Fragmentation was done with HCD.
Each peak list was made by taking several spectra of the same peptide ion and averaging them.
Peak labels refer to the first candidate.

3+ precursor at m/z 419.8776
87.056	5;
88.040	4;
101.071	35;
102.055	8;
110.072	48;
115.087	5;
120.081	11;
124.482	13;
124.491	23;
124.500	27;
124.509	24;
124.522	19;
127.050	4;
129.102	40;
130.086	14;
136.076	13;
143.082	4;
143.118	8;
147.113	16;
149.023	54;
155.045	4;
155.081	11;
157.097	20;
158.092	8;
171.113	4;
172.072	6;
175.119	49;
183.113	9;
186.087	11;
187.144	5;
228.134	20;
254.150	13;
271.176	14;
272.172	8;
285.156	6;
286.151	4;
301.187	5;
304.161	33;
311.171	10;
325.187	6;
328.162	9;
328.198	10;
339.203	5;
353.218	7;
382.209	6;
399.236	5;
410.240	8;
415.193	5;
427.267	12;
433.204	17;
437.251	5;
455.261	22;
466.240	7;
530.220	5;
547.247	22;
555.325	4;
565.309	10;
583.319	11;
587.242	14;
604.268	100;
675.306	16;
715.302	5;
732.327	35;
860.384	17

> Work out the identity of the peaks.
y1 at 175.119, y2 at 304.161, y3 at 433.204, y4 at 547.247, y5 at 604.268, y6 at 675.306, y7 at 732.327, y9 at 860.384, b2 at 157.097, b3 at 228.134, b6 at 455.261, b8 at 583.319, y1-17 at 158.092, y2-18 at 286.151, y3-18 at 415.193, y4-17 at 530.220, y5-17 at 587.242, y7-17 at 715.302, b6-18 at 437.251, b8-18 at 565.309, a2 at 129.102, a6 at 427.267, a8 at 555.325, int(AA-28) at 115.087, int(AA) at 143.082, int(AV-28) at 143.118, int(AV) at 171.113, int(GN) at 172.072, int(GAG) at 186.087, int(VGAG) at 285.156, immonium N at 87.056, immonium E at 102.055

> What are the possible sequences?
VGAAVGAGAGNEER, 0.99

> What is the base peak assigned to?
Ion: y5. m/z: 604.268. Corresponds to the last 5 residues (GNEER), charge 1+.

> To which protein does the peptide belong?
Inosine-5'-monophosphate dehydrogenase (guaB, P0ADG7), residues 220 to 233.